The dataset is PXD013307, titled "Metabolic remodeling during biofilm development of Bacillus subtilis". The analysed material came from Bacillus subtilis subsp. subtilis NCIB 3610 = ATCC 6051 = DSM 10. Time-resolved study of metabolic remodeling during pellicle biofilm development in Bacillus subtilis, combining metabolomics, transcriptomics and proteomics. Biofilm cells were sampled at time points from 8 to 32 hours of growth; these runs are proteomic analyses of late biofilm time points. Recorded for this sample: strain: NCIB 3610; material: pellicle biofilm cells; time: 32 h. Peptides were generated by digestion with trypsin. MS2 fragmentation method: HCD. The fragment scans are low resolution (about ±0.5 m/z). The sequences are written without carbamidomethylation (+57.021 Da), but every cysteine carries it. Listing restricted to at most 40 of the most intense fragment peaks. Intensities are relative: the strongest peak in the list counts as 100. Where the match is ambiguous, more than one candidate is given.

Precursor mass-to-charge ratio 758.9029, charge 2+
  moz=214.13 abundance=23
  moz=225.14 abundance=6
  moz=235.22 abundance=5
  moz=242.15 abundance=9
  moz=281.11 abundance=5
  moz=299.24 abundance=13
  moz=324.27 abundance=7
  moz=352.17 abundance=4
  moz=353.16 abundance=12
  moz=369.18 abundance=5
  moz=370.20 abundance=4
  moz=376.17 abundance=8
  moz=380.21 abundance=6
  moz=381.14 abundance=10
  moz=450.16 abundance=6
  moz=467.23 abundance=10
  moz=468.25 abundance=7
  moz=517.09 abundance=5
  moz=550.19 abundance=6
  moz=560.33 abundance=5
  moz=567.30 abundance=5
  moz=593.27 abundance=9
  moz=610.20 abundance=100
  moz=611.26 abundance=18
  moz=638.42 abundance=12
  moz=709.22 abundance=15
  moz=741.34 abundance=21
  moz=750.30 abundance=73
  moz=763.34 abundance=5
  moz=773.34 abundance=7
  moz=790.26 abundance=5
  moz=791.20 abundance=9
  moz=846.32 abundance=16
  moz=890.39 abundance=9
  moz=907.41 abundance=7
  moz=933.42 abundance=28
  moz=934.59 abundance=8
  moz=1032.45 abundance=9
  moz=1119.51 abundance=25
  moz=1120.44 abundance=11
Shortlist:
1. QIGVSVSHVPHSNR (prob. 99%)
Molecular formula: C64H105N23O20 | Error: +0.4 ppm | Bond coverage: 9 of 13 | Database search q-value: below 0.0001 | Organism: Bacillus subtilis | Measured neutral mass: 1515.791 Da | Order not fixed by the main ion series: Q1-I2, P10-H11, S12-R14
Interpreted peaks:
214.13  a2
225.14  b2-NH3
242.15  b2
281.11  b3-H2O
299.24  b3
376.17  y3
380.21  b4-H2O
381.14  b4-NH3
467.23  b5-H2O
560.33  y10^2+
567.30  b6-NH3
593.27  y5-NH3
610.20  y5
611.26  y5 isotope
638.42  y12^2+
709.22  y6
750.30  precursor-H2O^2+
790.26  b8-H2O
846.32  y7
890.39  b9-NH3
907.41  b9
933.42  y8
934.59  y8 isotope
1032.45  y9
1119.51  y10
1120.44  y10 isotope